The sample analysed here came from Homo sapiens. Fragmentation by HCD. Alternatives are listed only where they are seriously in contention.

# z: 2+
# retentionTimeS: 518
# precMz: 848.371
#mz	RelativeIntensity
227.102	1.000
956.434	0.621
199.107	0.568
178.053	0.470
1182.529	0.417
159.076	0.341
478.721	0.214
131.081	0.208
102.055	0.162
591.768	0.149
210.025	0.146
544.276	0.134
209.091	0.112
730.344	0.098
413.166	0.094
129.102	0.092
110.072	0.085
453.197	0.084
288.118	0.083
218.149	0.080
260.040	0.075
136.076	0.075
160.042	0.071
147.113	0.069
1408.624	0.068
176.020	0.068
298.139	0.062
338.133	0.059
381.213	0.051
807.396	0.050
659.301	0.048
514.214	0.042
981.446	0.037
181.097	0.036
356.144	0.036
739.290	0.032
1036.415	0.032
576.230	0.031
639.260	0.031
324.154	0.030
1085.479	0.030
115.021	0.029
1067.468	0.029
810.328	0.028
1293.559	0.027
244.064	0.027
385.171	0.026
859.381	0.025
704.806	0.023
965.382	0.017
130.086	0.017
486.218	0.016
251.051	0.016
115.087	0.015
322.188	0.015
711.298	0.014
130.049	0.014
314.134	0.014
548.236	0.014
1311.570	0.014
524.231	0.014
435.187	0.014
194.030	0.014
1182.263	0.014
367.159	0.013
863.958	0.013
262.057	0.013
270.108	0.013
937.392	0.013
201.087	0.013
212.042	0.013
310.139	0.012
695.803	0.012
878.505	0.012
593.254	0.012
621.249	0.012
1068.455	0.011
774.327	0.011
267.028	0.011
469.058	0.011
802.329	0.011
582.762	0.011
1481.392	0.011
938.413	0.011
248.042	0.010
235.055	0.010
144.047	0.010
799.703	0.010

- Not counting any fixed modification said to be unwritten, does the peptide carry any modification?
  Modifications to report: none.

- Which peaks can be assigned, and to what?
  - int(EP), 227.10
- y8, 956.43
- int(EP-28), 199.11
- y10, 1182.53
- b2, 159.08
- y8^2, 478.72
- a2, 131.08
- E immonium, 102.06
- y10^2, 591.77
- y4, 544.28
- int(EP-18), 209.09
- y6, 730.34
- int(PEAD), 413.17
- y1-18, 129.10
- int(EPEP), 453.20
- b3, 288.12
- y2, 218.15
- Y immonium, 136.08
- y1, 147.11
- y12, 1408.62
- int(AEP), 298.14
- int(EPE-18), 338.13
- y3, 381.21
- y5, 659.30
- b5, 514.21
- int(EPE), 356.14
- int(PEADYY), 739.29
- int(PEADY), 576.23
- int(PEPEAD), 639.26
- int(PEP), 324.15
- y9, 1085.48
- y9-18, 1067.47
- y11-18, 1293.56
- b4, 385.17
- y7, 859.38
- y1-17, 130.09
- a5, 486.22
- y11, 1311.57
- int(PEPEA), 524.23
- b4-18, 367.16
- b3-18, 270.11
- int(AE), 201.09
- b6-18, 593.25
- y9-17, 1068.46
- y10-18^2, 582.76

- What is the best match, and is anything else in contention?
  #1 SAEPEPEPEADYYAK (99%)

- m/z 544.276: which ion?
  m/z 544.276 is identified as y4, representing the last 4 residues (YYAK), charge 1+.

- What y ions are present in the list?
  y1, y2, y3, y4, y5, y6, y7, y8, y9, y10, y11 and y12.

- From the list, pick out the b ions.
  b2, b3, b4 and b5.